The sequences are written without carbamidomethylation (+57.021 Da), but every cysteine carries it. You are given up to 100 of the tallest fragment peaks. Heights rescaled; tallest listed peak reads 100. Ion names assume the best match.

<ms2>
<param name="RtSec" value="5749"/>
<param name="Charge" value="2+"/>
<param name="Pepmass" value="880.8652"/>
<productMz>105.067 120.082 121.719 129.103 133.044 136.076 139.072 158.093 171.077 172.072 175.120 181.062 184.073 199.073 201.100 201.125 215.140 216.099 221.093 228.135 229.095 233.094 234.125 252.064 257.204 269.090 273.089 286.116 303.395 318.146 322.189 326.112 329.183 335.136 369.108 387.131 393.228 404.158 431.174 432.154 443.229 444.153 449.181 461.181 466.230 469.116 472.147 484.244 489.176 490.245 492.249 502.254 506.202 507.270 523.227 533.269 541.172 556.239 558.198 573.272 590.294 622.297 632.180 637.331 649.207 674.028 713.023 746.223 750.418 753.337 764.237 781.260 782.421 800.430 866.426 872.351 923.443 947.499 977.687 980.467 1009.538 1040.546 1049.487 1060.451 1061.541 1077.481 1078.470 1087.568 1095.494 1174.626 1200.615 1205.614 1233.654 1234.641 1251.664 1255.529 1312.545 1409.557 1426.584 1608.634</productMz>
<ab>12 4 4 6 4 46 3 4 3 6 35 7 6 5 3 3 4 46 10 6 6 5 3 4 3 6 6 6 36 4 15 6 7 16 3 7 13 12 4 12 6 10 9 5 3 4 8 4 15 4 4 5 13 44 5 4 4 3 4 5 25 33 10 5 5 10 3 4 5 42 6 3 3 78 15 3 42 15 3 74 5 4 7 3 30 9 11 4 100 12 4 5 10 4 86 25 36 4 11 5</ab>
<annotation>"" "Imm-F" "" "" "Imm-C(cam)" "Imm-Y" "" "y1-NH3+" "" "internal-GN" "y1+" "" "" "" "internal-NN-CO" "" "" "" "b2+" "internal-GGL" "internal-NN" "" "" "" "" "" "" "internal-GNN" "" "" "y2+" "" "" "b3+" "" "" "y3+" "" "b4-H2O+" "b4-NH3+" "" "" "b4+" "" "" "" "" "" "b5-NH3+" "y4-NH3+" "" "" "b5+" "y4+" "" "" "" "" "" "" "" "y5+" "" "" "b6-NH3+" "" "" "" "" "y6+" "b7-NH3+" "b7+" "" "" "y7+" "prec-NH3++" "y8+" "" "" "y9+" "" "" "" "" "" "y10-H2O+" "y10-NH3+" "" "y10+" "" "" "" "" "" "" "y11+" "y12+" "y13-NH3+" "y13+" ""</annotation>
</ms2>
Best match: YGNNGCN[Deamidated]GGLMDNAFR
Chance of being right: 99%
Modified residues: deamidation on N7
Chemical formula: C71H105N23O26S2
Calculated mass: 1759.7043 Da
Precursor error: +6.6 ppm
Matched intensity: 53%

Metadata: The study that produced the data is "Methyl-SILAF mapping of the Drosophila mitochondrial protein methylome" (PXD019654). The biological source of the sample is Drosophila melanogaster. Cleaved with trypsin. Fragmentation type: HCD.